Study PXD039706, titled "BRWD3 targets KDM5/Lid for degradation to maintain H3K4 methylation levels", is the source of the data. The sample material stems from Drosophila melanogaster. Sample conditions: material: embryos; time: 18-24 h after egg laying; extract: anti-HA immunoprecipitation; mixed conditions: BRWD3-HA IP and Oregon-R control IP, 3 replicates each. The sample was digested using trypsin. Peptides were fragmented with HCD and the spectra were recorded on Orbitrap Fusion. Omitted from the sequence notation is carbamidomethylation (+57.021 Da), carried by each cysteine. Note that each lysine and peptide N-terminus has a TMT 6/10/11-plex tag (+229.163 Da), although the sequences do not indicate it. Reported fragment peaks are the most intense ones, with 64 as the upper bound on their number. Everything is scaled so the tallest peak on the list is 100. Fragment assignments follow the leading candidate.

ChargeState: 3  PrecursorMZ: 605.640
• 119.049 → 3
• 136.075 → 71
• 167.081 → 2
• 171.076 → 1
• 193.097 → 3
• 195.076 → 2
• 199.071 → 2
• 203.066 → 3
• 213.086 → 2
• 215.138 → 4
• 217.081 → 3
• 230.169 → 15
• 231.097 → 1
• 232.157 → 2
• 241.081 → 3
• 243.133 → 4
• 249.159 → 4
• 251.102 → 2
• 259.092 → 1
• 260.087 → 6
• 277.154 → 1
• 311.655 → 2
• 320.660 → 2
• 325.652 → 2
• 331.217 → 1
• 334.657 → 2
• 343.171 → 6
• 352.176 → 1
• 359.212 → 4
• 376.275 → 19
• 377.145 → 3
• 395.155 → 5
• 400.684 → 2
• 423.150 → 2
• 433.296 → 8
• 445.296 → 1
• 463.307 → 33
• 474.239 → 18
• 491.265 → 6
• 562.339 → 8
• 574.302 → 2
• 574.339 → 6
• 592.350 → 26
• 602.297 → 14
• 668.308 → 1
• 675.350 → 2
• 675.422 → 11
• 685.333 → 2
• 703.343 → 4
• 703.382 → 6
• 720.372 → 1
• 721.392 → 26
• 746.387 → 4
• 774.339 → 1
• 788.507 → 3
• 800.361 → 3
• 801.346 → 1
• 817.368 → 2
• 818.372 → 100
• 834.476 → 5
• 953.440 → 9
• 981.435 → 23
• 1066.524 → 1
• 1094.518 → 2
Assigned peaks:
136.075 → Y immonium
199.071 → TD-H2O internal
215.138 → LE-CO internal
217.081 → TD internal
230.169 → whole tag
231.097 → EE-CO internal
232.157 → y2 2+
241.081 → EE-H2O internal
243.133 → LE internal
249.159 → YL-CO internal
259.092 → EE internal
277.154 → YL internal
331.217 → a1
359.212 → b1
376.275 → y1
445.296 → y2-H2O
463.307 → y2
474.239 → b2
574.302 → a3
574.339 → y3-H2O
592.350 → y3
602.297 → b3
675.350 → a4
685.333 → b4-H2O
703.343 → b4
703.382 → y4-H2O
721.392 → y4
800.361 → b5-H2O
801.346 → b5-NH3
818.372 → b5
834.476 → y5
953.440 → a6
981.435 → b6
1066.524 → a7
1094.518 → b7
Best match: EDQTDYLEESK
Posterior probability: 99%
Explained intensity: 82%; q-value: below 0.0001; Taxon: Drosophila melanogaster